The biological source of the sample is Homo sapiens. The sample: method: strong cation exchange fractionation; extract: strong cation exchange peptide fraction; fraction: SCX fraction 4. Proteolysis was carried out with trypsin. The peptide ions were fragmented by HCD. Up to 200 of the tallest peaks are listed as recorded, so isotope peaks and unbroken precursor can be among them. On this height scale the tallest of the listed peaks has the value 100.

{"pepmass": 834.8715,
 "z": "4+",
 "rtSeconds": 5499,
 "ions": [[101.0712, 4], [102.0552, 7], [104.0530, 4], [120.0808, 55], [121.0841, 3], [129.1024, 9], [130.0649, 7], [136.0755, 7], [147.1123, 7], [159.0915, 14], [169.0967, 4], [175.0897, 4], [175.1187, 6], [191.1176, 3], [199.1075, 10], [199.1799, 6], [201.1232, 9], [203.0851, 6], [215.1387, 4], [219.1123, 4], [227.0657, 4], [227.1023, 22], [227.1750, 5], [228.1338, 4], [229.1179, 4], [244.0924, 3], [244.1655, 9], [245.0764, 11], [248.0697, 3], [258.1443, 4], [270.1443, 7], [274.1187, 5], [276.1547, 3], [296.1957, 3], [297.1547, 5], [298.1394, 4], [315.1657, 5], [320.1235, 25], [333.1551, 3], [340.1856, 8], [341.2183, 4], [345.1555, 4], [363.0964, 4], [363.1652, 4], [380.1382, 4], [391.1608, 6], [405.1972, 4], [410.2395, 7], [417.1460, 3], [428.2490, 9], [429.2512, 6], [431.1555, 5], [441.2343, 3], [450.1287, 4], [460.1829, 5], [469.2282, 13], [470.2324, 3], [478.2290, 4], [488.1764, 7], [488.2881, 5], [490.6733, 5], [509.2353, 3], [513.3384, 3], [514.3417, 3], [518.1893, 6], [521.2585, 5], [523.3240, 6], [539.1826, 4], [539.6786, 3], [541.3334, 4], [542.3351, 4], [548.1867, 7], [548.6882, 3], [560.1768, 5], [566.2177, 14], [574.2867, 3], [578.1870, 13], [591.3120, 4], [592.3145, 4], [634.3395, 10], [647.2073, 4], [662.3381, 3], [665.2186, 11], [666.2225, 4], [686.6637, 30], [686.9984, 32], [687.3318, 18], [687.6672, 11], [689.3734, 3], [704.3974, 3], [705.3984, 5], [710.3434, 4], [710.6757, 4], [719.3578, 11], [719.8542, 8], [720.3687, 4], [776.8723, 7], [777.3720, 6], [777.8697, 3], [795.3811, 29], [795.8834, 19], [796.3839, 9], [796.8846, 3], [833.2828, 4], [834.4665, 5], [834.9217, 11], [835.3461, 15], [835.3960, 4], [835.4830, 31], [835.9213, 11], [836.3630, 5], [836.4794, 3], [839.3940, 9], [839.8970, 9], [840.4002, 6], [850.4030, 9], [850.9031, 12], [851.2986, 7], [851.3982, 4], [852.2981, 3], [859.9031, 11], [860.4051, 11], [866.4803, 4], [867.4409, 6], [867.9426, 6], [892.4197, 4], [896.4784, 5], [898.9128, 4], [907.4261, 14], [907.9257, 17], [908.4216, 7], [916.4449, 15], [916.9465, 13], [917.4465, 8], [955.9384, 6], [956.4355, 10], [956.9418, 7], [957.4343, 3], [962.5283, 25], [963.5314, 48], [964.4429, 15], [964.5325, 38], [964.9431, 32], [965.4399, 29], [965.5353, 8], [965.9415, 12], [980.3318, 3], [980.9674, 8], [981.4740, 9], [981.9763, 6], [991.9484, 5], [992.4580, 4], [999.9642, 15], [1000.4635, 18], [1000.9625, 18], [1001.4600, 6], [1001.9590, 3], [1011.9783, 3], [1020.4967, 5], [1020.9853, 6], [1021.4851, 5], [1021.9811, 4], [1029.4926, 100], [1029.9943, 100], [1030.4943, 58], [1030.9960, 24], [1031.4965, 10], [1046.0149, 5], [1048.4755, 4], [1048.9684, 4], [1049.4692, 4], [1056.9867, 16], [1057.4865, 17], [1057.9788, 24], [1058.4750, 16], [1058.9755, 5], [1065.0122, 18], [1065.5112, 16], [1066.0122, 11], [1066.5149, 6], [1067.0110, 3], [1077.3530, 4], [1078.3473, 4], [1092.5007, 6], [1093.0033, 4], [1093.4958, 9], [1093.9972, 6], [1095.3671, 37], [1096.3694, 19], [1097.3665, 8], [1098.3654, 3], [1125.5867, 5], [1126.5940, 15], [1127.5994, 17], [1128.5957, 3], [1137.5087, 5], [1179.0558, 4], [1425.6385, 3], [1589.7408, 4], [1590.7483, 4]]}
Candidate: C(cam)SDSQSWEDIAPEIEPC(cam)AENRLDTKEEK - 99%
Calculated mass: 3335.4558 Da
Explained intensity: 44%
Backbone bonds with an ion: 19 of 27
Protein: TP53-binding protein 1 (TP53BP1, Q12888)
Location: 781-808
Organism: Homo sapiens
Neutral mass: 3335.457 Da
Stretches of unproven order: C1-S2, P16-N20, R21-D23, T24-K25
Fragment ions:
m/z 101.0712: Imm-Q
m/z 102.0552: Imm-E
m/z 129.1024: y1-H2O+
m/z 147.1123: y1+
m/z 159.0915: Imm-W
m/z 248.0697: b2+
m/z 258.1443: y2-H2O+
m/z 276.1547: y2+
m/z 298.1394: int(APE)
m/z 340.1856: y8+++
m/z 363.0964: b3+
m/z 405.1972: y3+
m/z 431.1555: int(WED)
m/z 450.1287: b4+
m/z 469.2282: int(PEIE)
m/z 470.2324: int(PEIE) 13C
m/z 518.1893: int(SWED)
m/z 560.1768: b5-H2O+
m/z 578.1870: b5+
m/z 634.3395: y5+
m/z 647.2073: b6-H2O+
m/z 665.2186: b6+
m/z 666.2225: b6+ 13C
m/z 686.6637: y17+++
m/z 686.9984: y17+++ 13C
m/z 687.3318: y17+++ 13C2
m/z 687.6672: y17+++ 13C3
m/z 710.3434: y18+++
m/z 710.6757: y18+++ 13C
m/z 795.3811: y13++
m/z 795.8834: y13++ 13C
m/z 796.3839: y13++ 13C2
m/z 796.8846: y13++ 13C3
m/z 850.9031: y14-H2O++
m/z 851.2986: b7+
m/z 851.3982: y14-H2O++ 13C
m/z 852.2981: b7+ 13C
m/z 859.9031: y14++
m/z 860.4051: y14++ 13C
m/z 907.9257: y15-NH3++
m/z 908.4216: y15-NH3++ 13C
m/z 916.4449: y15++
m/z 916.9465: y15++ 13C
m/z 917.4465: y15++ 13C2
m/z 980.3318: b8+
m/z 980.9674: y16++
m/z 981.4740: y16++ 13C
m/z 981.9763: y16++ 13C2
m/z 1020.4967: y17-H2O++
m/z 1020.9853: y17-NH3++
m/z 1021.4851: y17-NH3++ 13C
m/z 1021.9811: y17-NH3++ 13C2
m/z 1029.4926: y17++
m/z 1029.9943: y17++ 13C
m/z 1030.4943: y17++ 13C2
m/z 1030.9960: y17++ 13C3
m/z 1065.0122: y18++
m/z 1065.5112: y18++ 13C
m/z 1066.0122: y18++ 13C2
m/z 1066.5149: y18++ 13C3
m/z 1077.3530: b9-H2O+
m/z 1078.3473: b9-H2O+ 13C
m/z 1095.3671: b9+
m/z 1096.3694: b9+ 13C
m/z 1097.3665: b9+ 13C2
m/z 1098.3654: b9+ 13C3
m/z 1179.0558: y20++